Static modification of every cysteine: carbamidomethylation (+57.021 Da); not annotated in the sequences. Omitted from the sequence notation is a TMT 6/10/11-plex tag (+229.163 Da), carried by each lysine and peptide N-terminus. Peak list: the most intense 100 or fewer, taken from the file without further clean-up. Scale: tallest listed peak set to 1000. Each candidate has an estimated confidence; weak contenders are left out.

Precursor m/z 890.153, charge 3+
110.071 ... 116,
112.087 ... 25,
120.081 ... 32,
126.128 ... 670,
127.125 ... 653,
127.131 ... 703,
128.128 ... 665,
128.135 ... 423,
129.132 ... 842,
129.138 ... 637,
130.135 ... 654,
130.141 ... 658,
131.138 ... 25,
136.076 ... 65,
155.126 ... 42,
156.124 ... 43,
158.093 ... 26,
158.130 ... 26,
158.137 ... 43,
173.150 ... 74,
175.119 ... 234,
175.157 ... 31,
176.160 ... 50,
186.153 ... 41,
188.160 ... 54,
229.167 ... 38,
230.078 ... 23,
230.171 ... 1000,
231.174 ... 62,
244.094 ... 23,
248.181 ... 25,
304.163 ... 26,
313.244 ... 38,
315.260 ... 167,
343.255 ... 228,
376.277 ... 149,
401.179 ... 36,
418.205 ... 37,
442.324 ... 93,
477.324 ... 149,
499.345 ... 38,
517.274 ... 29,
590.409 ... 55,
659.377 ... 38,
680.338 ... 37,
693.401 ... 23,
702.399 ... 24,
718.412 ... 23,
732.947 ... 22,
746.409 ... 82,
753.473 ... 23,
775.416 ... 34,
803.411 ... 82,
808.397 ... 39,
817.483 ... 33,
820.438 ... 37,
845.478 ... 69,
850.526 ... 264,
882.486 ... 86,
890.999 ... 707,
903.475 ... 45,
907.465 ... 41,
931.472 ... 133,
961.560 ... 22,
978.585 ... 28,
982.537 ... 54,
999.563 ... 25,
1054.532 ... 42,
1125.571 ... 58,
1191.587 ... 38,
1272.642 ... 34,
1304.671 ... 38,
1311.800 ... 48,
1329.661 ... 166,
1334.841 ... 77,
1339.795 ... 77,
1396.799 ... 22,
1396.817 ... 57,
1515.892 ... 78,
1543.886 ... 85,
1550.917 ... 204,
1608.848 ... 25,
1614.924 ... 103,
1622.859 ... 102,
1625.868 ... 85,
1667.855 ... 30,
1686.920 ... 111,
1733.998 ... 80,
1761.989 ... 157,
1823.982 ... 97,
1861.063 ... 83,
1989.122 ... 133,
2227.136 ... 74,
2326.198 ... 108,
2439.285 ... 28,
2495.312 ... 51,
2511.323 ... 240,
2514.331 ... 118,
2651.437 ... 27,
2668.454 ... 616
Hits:
1) IVGCSVHKGFAFVQYVNER, 99%
Mods: only the fixed ones | Theoretical neutral mass: 2667.4361 Da | Matched intensity: 75% | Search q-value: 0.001 | Source protein: Heterogeneous nuclear ribonucleoproteins C1/C2 (HNRNPC, P07910) | Location: 43-61 | Taxon: Homo sapiens
Peaks accounted for: 110.071 (imm(H)), 112.087 (imm(R-17)), 120.081 (imm(F)), 126.128 (reporter ion), 127.125 (reporter ion), 127.131 (reporter ion), 128.128 (reporter ion), 128.135 (reporter ion), 129.132 (reporter ion), 129.138 (reporter ion), 130.135 (reporter ion), 130.141 (reporter ion), 131.138 (reporter ion), 136.076 (imm(Y)), 158.093 (y1-17), 175.119 (y1), 230.171 (tag ion), 231.174 (tag ion+i), 304.163 (y2), 315.260 (a1), 343.255 (b1), 401.179 (y3-17), 418.205 (y3), 442.324 (b2), 499.345 (b3), 517.274 (y4), 659.377 (b4), 680.338 (y5), 718.412 (a5), 746.409 (b5), 808.397 (y6), 817.483 (a6), 845.478 (b6), 907.465 (y7), 982.537 (b7), 1054.532 (y8), 1125.571 (y9), 1272.642 (y10), 1311.800 (a8), 1329.661 (y11), 1339.795 (b8), 1396.817 (b9), 1515.892 (a10), 1543.886 (b10), 1614.924 (b11), 1686.920 (y12), 1733.998 (a12), 1761.989 (b12), 1823.982 (y13), 1861.063 (b13), 1989.122 (b14), 2227.136 (y17), 2326.198 (y18), 2668.454 (parent)

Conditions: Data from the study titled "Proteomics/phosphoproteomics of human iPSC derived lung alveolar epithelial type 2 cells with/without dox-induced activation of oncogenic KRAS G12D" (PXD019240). Derived from Homo sapiens. Sample conditions: strain: iPSC line with NKX2-1 GFP and SFTPC tdTomato reporters; material: iPSC-derived alveolar epithelial type 2 cells; genotype: doxycycline-inducible KRAS G12D in AAVS1; extract: whole proteome; tmt mix: doxycycline vs vehicle. The protease used was trypsin. Tandem mass spectra were obtained on Q Exactive HF-X. The peak lists were processed by MaxQuant, which moves fragments of known charge to their 1+ m/z.